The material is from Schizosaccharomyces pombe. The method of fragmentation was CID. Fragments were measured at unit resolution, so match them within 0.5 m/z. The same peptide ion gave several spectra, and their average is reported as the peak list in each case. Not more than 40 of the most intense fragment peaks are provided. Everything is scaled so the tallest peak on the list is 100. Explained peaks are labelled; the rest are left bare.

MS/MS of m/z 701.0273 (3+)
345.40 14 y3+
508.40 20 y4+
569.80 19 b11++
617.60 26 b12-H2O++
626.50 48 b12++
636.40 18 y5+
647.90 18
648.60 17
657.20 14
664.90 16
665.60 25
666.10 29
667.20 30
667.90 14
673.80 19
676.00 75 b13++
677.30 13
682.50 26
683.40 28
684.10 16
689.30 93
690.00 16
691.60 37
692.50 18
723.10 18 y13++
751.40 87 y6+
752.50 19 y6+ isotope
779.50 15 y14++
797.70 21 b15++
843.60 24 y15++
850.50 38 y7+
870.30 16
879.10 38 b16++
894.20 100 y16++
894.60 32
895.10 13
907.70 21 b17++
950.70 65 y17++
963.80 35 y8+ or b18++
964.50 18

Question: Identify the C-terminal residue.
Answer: R (arginine).

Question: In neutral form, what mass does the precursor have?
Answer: That works out to 2100.060 Da: (m/z − 1.00728) × 3.

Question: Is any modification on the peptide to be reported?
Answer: No modifications to list.

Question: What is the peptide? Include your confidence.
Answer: NSLTQITAHGDLVDQYGIR
Assignment confidence: 99%

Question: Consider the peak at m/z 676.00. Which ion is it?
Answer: m/z 676.00 is b13++: the first 13 residues (NSLTQITAHGDLV), charge 2+.

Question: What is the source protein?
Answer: Dehydrodolichyl diphosphate synthase complex subunit SPAC4D7.04c (SPAC4D7.04c, O14171), residues 108 to 126.

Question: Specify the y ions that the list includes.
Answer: y3, y4, y5, y6, y7, y13, y14, y15, y16 and y17.

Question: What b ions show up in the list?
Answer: b11, b12, b13, b15, b16 and b17.